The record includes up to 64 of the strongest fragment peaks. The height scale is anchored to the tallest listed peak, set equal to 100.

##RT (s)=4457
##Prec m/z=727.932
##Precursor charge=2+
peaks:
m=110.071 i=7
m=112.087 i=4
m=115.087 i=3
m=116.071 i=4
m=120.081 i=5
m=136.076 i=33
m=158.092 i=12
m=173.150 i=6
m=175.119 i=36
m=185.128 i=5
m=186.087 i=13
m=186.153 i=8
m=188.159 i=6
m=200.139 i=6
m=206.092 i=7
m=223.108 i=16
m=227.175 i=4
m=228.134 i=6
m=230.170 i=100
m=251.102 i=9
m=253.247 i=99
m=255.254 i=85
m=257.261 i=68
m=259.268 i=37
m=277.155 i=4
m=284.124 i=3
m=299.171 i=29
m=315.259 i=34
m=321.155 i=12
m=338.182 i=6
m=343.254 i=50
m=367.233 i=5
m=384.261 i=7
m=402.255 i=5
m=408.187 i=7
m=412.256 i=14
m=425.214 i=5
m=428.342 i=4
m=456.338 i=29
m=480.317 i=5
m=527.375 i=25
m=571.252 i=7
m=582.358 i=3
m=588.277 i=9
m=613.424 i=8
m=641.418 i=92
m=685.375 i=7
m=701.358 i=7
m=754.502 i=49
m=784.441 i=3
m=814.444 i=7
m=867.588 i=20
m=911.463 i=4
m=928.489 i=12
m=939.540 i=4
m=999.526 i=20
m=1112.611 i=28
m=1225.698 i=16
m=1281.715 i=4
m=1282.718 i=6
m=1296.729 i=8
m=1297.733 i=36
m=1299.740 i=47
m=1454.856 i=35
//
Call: (+229.16)-LLANILYSYR (confidence 0.99)
Mods: a TMT 6/10/11-plex tag on the N-terminus
Theoretical neutral mass: 1453.8496 Da
Bonds covered: 9 of 9
From protein: Proteasome subunit beta (KIW84_054048, A0A9D5AE16)
Taxon: Pisum sativum
Neutral mass: 1453.849 Da
Residues the ladder does not order: none
Peak labels: {"cleaved tag": 230.170, "b4": 641.418, "b1": 343.254, "b5": 754.502, "y1": 175.119, "p": 1454.856, "a1": 315.259, "immonium Y": 136.076, "internal LAN": 299.171, "b2": 456.338, "y9": 1112.611, "b3": 527.375, "y8": 999.526, "b6": 867.588, "internal YS-CO": 223.108, "internal LANI": 412.256, "internal AN": 186.087, "y7": 928.489, "y1-NH3": 158.092, "y2-NH3": 321.155, "internal YS": 251.102, "y4": 588.277, "a4": 613.424, "y6": 814.444, "y4-NH3": 571.252, "y5": 701.358, "y3-NH3": 408.187, "y2": 338.182, "internal NI": 228.134, "internal NI-CO": 200.139, "y3": 425.214, "internal LA": 185.128, "a2": 428.342, "internal LY": 277.155, "immonium R-NH3": 112.087, "y7-NH3": 911.463, "internal IL": 227.175}

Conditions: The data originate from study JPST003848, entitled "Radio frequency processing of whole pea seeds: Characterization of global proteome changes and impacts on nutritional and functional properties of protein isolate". This one is from Lathyrus oleraceus subsp. oleraceus. Sample details: material: seed protein isolate. The proteins underwent trypsin digestion. MS used: Q Exactive.